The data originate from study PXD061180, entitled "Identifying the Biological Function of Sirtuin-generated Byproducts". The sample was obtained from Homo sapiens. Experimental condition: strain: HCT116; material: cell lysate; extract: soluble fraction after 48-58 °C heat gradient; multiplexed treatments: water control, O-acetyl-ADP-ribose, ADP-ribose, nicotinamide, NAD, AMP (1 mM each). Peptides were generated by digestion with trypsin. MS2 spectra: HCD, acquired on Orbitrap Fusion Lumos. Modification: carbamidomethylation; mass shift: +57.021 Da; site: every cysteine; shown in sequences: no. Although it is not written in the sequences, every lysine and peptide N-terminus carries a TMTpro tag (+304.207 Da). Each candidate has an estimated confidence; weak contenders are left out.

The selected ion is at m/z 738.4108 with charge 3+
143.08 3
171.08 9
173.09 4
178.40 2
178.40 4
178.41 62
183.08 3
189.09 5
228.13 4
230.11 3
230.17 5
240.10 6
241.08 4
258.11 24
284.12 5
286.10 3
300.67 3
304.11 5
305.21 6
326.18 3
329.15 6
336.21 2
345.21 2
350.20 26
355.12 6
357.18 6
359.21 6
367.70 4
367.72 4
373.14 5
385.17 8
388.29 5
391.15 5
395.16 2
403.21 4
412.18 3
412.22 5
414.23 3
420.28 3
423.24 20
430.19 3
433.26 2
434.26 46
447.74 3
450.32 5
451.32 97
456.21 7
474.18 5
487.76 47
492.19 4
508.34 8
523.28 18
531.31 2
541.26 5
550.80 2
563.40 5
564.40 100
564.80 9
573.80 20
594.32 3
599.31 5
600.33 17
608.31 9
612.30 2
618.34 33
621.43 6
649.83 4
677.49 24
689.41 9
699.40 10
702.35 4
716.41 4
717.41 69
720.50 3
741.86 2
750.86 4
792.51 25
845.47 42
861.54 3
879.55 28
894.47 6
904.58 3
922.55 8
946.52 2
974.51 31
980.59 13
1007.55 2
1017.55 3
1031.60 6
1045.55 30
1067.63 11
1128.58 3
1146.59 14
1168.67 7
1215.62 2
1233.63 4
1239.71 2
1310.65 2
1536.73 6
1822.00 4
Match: EPSVQEATSTSDILK (confidence 0.99)
PTMs: only the fixed ones
Elemental formula: C83[13C]14H163N19[15N]4O34
Calculated mass: 2212.2084 Da
Matched intensity: 65%
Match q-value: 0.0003
From protein: Serine/arginine repetitive matrix protein 1 (SRRM1, Q8IYB3)
Order taken from the database: none
Fragment annotation:
- internal TS-H2O, 171.08
- internal AT, 173.09
- internal TS, 189.09
- internal VQ, 228.13
- internal QE-CO, 230.11
- internal QE-H2O, 240.10
- internal QE, 258.11
- internal TSD-H2O, 286.10
- internal TSD, 304.11
- tag ion, 305.21
- internal QEA, 329.15
- internal VQE, 357.18
- internal STSD, 391.15
- internal PSVQ, 412.22
- internal QEAT, 430.19
- b1, 434.26
- y1, 451.32
- b2, 531.31
- internal PSVQE, 541.26
- y2, 564.40
- b3-H2O, 600.33
- internal PSVQEA, 612.30
- b3, 618.34
- y3, 677.49
- a4, 689.41
- b4-H2O, 699.40
- b4, 717.41
- y4, 792.51
- b5, 845.47
- y5-H2O, 861.54
- y5, 879.55
- a6, 946.52
- b6, 974.51
- y6, 980.59
- a7, 1017.55
- b7, 1045.55
- y7, 1067.63
- b8-H2O, 1128.58
- b8, 1146.59
- y8, 1168.67
- b9-H2O, 1215.62
- b9, 1233.63
- y9, 1239.71
- b12, 1536.73